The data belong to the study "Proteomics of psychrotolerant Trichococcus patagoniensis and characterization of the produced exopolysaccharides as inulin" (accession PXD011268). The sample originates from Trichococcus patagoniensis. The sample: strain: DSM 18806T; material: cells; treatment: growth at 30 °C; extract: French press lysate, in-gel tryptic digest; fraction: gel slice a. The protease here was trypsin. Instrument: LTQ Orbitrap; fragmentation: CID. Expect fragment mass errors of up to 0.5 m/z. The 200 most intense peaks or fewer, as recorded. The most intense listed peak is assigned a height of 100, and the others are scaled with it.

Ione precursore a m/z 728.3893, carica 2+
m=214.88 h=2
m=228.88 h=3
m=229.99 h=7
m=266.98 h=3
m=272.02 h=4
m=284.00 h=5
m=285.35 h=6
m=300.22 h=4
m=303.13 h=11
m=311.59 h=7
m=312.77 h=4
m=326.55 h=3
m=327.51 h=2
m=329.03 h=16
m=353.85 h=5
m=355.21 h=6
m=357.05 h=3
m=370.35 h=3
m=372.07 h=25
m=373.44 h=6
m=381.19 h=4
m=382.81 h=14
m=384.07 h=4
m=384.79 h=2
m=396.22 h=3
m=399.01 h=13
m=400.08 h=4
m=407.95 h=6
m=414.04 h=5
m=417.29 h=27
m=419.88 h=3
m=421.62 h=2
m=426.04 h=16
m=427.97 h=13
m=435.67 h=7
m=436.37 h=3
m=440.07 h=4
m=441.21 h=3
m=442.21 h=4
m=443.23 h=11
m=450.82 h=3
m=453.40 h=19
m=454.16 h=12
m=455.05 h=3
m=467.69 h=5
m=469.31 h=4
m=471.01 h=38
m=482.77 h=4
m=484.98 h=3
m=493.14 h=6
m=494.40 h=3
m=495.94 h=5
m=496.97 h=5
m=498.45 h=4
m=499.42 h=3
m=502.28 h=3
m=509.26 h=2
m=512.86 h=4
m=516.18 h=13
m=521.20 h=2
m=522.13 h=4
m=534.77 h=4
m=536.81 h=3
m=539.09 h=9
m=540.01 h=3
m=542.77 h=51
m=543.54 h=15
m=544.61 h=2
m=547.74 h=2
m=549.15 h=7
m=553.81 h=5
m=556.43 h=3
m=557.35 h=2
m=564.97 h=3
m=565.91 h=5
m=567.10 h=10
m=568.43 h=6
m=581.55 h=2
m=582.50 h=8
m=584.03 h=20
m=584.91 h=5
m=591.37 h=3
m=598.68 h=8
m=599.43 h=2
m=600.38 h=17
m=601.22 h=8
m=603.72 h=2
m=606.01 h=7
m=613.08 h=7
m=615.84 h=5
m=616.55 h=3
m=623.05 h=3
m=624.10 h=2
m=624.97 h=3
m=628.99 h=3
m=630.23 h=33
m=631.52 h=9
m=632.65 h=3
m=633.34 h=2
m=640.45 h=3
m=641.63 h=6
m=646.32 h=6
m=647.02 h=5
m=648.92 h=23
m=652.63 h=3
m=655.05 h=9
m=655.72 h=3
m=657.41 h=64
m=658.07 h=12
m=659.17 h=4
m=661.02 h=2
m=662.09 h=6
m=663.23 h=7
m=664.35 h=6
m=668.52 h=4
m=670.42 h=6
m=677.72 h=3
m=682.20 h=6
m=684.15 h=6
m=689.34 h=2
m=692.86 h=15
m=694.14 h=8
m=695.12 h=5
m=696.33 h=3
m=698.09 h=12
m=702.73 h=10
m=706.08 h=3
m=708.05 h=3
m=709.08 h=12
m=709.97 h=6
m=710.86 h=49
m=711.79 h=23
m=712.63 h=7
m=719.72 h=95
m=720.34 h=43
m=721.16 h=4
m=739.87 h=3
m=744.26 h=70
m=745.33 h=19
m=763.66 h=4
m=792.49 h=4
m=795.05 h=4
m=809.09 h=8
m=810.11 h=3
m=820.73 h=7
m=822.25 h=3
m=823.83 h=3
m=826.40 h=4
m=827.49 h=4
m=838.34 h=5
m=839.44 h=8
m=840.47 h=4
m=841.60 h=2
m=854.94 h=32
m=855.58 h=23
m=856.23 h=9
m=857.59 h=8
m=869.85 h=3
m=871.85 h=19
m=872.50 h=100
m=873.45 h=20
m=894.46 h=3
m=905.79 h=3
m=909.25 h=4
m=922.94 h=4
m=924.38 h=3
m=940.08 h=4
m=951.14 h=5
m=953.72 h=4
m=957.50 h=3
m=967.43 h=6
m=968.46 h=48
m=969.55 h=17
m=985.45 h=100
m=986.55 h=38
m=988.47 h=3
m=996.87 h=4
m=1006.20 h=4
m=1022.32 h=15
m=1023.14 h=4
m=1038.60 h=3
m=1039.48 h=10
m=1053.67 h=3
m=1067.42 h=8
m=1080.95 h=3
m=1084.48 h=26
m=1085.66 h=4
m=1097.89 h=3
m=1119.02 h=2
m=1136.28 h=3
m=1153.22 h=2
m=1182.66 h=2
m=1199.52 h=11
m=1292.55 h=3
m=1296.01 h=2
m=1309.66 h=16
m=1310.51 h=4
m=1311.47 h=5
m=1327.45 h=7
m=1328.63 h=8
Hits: {"AANDVIQNNVNRK": 0.99}
Error: +3.5 ppm
Backbone bonds with an ion: 12 of 12
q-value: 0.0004
Fragment annotation: 303.13 y2+; 372.07 b4+; 471.01 b5+; 516.18 y4+; 542.77 y9++; 567.10 b6-NH3+; 584.03 b6+; 584.91 b6+ 13C; 600.38 y10++; 630.23 y5+; 657.41 y11++; 692.86 y12++; 694.14 b7-H2O+; 719.72 precursor-H2O++; 720.34 precursor-NH3++; 744.26 y6+; 745.33 y6+ 13C; 872.50 y7+; 873.45 y7+ 13C; 985.45 y8+; 986.55 y8+ 13C; 1022.32 b10-NH3+; 1023.14 b10-NH3+ 13C; 1039.48 b10+; 1067.42 y9-NH3+; 1084.48 y9+; 1085.66 y9+ 13C; 1199.52 y10+; 1292.55 b12-NH3+; 1309.66 b12+; 1310.51 b12+ 13C